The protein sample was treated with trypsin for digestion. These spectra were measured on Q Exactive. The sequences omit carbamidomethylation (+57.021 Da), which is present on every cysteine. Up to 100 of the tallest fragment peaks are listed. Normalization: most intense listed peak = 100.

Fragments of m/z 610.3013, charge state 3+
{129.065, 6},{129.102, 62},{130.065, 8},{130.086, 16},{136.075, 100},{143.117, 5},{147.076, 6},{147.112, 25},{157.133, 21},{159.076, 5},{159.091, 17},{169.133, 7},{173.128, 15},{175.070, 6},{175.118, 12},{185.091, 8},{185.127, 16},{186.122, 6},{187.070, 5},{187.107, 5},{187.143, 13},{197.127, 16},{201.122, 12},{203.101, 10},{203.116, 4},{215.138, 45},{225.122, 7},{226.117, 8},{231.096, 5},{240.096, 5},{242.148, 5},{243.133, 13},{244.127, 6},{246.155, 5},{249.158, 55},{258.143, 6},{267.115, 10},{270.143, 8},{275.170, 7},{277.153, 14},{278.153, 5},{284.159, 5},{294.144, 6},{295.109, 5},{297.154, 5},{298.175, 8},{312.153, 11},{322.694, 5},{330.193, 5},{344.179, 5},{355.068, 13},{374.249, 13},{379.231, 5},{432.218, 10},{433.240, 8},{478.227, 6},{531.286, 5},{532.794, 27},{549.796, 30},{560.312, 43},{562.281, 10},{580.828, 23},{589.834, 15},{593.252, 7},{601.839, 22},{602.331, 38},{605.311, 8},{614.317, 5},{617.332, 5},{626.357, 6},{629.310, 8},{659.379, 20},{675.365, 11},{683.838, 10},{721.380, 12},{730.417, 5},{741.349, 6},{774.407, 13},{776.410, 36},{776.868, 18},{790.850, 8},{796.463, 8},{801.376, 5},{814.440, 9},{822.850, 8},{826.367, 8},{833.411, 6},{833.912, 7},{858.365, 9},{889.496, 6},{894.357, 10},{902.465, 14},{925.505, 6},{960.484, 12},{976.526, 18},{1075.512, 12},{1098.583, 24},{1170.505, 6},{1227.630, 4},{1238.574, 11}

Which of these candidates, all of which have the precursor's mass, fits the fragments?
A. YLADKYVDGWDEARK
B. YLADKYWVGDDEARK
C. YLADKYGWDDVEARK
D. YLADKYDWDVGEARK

D, peptide YLADKYDWDVGEARK.

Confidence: near certain
Fragment annotation: {"129.102": "y1-H2O", "130.086": "y1-NH3", "136.075": "imm(Y)", "147.112": "y1", "159.091": "imm(W)", "249.158": "a2", "277.153": "b2", "330.193": "y6(2+)", "374.249": "y3", "478.227": "internal ADKY", "560.312": "y5", "659.379": "y6", "683.838": "y11(2+)", "741.349": "y12(2+)", "774.407": "y7", "776.868": "y13(2+)", "833.411": "y14(2+)", "833.912": "y14(2+) 13C", "960.484": "y8", "1075.512": "y9", "1170.505": "b9", "1238.574": "y10"}
Further peaks fit a co-eluting peptide: ELSITLESAQK, 2+, precursor 609.83. Ions: b2 243.133, y2 275.170, y4 433.240, y5 562.281, y6 675.365, y7 776.410, y8 889.496, y9 976.526